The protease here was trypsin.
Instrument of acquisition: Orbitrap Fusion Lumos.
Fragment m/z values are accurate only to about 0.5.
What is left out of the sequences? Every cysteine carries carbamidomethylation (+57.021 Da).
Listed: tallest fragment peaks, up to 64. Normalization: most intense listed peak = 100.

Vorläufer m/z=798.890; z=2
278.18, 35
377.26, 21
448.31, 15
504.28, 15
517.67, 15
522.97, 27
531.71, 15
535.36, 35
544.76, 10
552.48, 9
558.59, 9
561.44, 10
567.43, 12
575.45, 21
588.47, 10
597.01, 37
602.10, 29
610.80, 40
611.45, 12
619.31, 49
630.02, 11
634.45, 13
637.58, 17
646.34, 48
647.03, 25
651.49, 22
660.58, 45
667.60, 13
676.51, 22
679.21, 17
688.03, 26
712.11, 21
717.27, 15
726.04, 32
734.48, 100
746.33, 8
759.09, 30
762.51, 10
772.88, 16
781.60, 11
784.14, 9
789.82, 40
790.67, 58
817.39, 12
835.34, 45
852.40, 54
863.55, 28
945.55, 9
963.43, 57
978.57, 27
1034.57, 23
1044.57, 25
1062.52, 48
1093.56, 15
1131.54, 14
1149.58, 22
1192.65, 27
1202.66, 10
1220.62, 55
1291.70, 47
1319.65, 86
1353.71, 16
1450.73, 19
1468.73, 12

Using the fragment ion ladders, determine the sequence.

The precursor at m/z 798.890 with charge 2+ has a neutral mass of 1595.765 Da.

The y-ion series, read from the C-terminus, with a start of 19.018 (water plus a proton):
y2 278.18: +259.16 = a gap that may be C(+57.02) + V, or K/Q + M (this step gives no order)
y3 377.26: +99.08 = V
y4 448.31: +71.05 = A
y5 535.36: +87.05 = S
y6 634.45: +99.09 = V
y7 762.51: +128.06 = K/Q
y8 863.55: +101.04 = T
y9 978.57: +115.02 = D
y10 1093.56: +114.99 = D
y12 1353.71: +260.15 = a gap that may be E + M, or F + L/I, or L/I + M(+15.99), or P + Y (this step gives no order)
Remainder from the last y ion to MH+: 243.06 = a gap that may be D + K/Q, or E + N, or G + W, or R + S (this step gives no order)

The b ions, taken from the N-terminus, build up from a proton (1.007):
b ion 504.28: +503.27 = a gap (residues unknown)
b ion 619.31: +115.03 = D
b ion 734.48: +115.17 = D
b ion 835.34: +100.86 = T
b ion 963.43: +128.09 = K/Q
b ion 1062.52: +99.09 = V
b ion 1149.58: +87.06 = S
b ion 1220.62: +71.04 = A
b ion 1319.65: +99.03 = V
b ion 1450.73: +131.08 = M
From the last b ion to the whole peptide (MH+ - H2O): 128.03 = K/Q

From these steps alone: [gap 243.06][gap 260.15]DDT(K/Q)VSAVM(K/Q).

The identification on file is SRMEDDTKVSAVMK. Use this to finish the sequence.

243.06 = SR (calculated 243.133)
260.15 = ME (calculated 260.083)
Peptide mass: 1595.765 Da (calculated).

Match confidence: confident, 99%
Assigned peaks:
278.18,y2
377.26,y3
448.31,y4
504.28,b4
535.36,y5
575.45,b10++
610.80,b11++
619.31,b5
634.45,y6
660.58,b12++
717.27,b6-NH3
726.04,b13++
734.48,b6
762.51,y7
789.82,p-H2O++
817.39,b7-H2O
835.34,b7
863.55,y8
963.43,b8
978.57,y9
1034.57,a9
1044.57,b9-H2O
1062.52,b9
1093.56,y10
1131.54,b10-H2O
1149.58,b10
1202.66,b11-H2O
1220.62,b11
1319.65,b12
1353.71,y12
1450.73,b13